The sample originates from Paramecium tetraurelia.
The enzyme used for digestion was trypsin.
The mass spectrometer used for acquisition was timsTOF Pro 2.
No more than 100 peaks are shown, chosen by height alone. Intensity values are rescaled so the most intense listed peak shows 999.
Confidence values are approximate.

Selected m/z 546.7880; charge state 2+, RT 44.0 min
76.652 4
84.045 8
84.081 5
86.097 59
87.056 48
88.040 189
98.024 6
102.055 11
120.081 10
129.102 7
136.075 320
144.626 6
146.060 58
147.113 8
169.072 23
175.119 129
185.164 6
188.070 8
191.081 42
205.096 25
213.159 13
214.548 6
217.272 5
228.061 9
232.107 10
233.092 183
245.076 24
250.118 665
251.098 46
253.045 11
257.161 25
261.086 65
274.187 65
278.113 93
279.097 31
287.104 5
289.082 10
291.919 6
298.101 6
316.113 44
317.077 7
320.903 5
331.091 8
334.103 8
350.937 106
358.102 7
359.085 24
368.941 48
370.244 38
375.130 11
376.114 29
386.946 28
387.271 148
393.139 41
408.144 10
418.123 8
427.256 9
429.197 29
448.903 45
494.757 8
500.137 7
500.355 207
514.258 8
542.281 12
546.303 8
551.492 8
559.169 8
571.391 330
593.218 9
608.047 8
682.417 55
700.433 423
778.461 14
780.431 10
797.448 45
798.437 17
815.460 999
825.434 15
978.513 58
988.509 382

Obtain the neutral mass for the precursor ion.
The neutral mass is 1091.561 Da, from (m/z − 1.00728) × 2.

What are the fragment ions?
84.045 immonium E-H2O | 86.097 immonium L/I | 87.056 a1 | 88.040 immonium D | 102.055 immonium E | 136.075 immonium Y | 175.119 y1 | 185.164 internal LV-CO | 213.159 internal LV | 245.076 internal DE | 250.118 a2 | 257.161 y2-NH3 | 261.086 b2-NH3 | 274.187 y2 | 278.113 b2 | 279.097 internal YD | 298.101 internal DEA-H2O | 316.113 internal DEA | 370.244 y3-NH3 | 375.130 b3-H2O | 376.114 b3-NH3 | 387.271 y3 | 393.139 b3 | 427.256 internal EAIL | 429.197 internal DEAI | 500.355 y4 | 571.391 y5 | 593.218 b5 | 682.417 y6-H2O | 700.433 y6 | 797.448 y7-H2O | 798.437 y7-NH3 | 815.460 y7

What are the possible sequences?
NYDEAILVR - 99%

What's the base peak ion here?
You are looking at y7 at m/z 815.460, which corresponds to the last 7 residues (DEAILVR), charge 1+.